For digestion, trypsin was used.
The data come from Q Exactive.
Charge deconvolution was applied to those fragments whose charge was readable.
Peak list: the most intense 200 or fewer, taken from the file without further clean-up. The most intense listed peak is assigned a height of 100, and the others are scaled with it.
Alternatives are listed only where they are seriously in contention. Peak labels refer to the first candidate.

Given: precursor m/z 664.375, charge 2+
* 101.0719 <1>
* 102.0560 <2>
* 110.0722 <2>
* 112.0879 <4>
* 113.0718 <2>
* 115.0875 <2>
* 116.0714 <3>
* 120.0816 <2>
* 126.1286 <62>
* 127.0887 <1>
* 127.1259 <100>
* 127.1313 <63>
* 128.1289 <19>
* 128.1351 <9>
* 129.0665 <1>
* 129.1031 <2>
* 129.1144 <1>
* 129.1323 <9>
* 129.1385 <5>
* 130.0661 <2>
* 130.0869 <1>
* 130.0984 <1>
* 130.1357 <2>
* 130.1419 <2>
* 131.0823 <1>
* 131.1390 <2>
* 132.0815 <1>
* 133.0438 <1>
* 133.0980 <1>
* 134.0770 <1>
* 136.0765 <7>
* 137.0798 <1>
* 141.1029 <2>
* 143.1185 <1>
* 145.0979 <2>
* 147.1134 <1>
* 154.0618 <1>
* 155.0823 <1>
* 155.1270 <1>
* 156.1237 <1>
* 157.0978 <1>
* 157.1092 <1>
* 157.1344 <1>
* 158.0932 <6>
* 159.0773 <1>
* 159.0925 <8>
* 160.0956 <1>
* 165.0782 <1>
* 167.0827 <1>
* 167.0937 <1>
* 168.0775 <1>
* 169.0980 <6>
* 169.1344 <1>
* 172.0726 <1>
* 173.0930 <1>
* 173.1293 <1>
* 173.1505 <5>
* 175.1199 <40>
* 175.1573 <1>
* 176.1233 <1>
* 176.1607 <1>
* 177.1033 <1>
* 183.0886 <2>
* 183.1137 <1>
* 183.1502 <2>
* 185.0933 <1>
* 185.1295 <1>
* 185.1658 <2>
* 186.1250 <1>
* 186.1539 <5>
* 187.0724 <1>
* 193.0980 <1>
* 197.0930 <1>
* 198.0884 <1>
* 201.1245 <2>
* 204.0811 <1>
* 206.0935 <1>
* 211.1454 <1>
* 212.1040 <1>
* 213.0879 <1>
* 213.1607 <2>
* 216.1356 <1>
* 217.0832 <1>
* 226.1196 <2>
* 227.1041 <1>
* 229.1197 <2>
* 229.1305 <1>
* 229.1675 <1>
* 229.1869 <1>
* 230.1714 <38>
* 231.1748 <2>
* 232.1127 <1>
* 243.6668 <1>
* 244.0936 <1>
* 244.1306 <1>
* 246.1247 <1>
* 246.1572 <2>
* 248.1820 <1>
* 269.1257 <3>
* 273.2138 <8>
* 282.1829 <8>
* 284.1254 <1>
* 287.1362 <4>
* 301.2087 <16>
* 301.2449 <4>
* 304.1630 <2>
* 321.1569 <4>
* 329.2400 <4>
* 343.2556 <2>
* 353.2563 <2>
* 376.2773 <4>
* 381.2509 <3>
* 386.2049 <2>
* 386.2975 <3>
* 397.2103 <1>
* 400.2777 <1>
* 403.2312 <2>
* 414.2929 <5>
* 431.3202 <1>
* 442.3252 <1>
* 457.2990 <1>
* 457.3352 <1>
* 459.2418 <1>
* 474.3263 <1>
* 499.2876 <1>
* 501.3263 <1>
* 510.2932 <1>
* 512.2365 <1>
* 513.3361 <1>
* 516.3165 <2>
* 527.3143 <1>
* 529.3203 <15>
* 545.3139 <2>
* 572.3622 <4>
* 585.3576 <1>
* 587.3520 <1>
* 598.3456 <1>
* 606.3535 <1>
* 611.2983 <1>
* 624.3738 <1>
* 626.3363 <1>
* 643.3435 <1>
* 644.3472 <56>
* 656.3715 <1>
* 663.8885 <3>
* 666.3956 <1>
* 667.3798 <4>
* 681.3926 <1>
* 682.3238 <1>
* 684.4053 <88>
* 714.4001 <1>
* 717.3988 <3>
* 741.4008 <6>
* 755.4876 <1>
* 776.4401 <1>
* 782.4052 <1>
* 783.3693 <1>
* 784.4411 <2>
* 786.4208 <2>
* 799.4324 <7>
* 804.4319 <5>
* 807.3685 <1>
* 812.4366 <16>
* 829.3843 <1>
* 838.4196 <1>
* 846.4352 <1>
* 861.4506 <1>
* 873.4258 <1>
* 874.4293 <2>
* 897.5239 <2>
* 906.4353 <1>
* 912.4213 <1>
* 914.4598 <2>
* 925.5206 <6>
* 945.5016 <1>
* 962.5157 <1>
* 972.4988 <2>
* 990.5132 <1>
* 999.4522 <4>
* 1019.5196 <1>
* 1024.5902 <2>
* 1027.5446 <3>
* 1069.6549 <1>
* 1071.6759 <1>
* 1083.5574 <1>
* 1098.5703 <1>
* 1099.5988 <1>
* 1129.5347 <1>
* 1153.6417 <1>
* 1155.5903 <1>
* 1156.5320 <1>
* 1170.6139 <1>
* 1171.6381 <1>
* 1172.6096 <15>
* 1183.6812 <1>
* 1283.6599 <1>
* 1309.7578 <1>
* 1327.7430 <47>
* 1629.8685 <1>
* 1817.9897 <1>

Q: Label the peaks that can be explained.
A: 175.1199 y1, 304.1630 y2, 403.2312 y3, 516.3165 y4, 587.3520 y5, 684.4053 y6, 799.4324 y7, 914.4598 y8, 1027.5446 y9, 301.2087 b1, 414.2929 b2, 529.3203 b3, 644.3472 b4, 741.4008 b5, 812.4366 b6, 925.5206 b7, 1024.5902 b8, 1153.6417 b9, 157.1092 y1-H2O, 158.0932 y1-NH3, 287.1362 y2-NH3, 386.2049 y3-NH3, 499.2876 y4-NH3, 666.3956 y6-H2O, 667.3798 y6-NH3, 782.4052 y7-NH3, 626.3363 b4-H2O, 273.2138 a1, 386.2975 a2, 501.3263 a3, 784.4411 a6, 897.5239 a7, 1327.7430 precursor, 141.1029 int PA-CO, 157.1344 int AL-CO, 169.0980 int PA, 185.0933 int DP-CO, 185.1295 int AL, 185.1658 int LV-CO, 201.1245 int ID-CO, 213.0879 int DP, 213.1607 int LV, 229.1197 int ID, 282.1829 int PAL, 284.1254 int DPA, 381.2509 int PALV, 397.2103 int DPAL, 510.2932 int PALVE, 102.0560 immonium E, 112.0879 immonium R-NH3, 129.1144 immonium R, 230.1714 cleaved tag, 126.1286 reporter ion, 127.1259 reporter ion, 127.1313 reporter ion, 128.1289 reporter ion, 128.1351 reporter ion, 129.1323 reporter ion, 129.1385 reporter ion, 130.1357 reporter ion, 130.1419 reporter ion, 131.1390 reporter ion, 176.1233 y1+i, 231.1748 cleaved tag+i

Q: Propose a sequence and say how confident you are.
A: [+229.1629]-AIDDPALVER 0.99